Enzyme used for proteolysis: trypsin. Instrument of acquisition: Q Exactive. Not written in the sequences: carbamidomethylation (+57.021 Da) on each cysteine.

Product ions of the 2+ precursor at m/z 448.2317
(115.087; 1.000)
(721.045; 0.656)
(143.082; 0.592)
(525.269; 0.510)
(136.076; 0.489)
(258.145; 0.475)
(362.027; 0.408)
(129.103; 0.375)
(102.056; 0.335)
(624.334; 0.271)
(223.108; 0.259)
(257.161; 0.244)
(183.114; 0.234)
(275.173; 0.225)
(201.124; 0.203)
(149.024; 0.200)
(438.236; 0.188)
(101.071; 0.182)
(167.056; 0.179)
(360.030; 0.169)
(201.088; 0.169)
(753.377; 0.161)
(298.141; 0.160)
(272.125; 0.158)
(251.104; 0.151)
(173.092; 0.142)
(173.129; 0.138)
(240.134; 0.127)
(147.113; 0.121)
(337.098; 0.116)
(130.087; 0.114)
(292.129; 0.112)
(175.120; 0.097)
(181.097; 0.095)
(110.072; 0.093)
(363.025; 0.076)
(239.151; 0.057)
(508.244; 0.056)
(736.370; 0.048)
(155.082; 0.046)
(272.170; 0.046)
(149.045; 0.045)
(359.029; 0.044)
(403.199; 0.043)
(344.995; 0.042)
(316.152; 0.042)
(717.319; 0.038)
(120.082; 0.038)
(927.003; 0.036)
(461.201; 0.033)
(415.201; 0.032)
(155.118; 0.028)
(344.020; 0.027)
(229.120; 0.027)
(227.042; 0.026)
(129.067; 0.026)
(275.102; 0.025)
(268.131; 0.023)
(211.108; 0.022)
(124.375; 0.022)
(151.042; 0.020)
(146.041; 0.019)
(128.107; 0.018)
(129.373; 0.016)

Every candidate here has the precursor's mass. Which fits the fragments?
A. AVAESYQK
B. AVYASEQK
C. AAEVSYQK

C

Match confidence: 99%
Annotated peaks:
101.071,imm Q
102.056,imm E
115.087,a(2)
129.103,y(1)-18
130.087,y(1)-17
136.076,imm Y
143.082,b(2)
147.113,y(1)
173.092,AE-28 internal
201.088,AE internal
201.124,EV-28 internal
211.108,EV-18 internal
223.108,SY-28 internal
229.120,EV internal
251.104,SY internal
257.161,y(2)-18
258.145,y(2)-17
272.125,b(3)
275.173,y(2)
292.129,YQ internal
298.141,EVS-18 internal
316.152,EVS internal
438.236,y(3)
508.244,y(4)-17
525.269,y(4)
624.334,y(5)
753.377,y(6)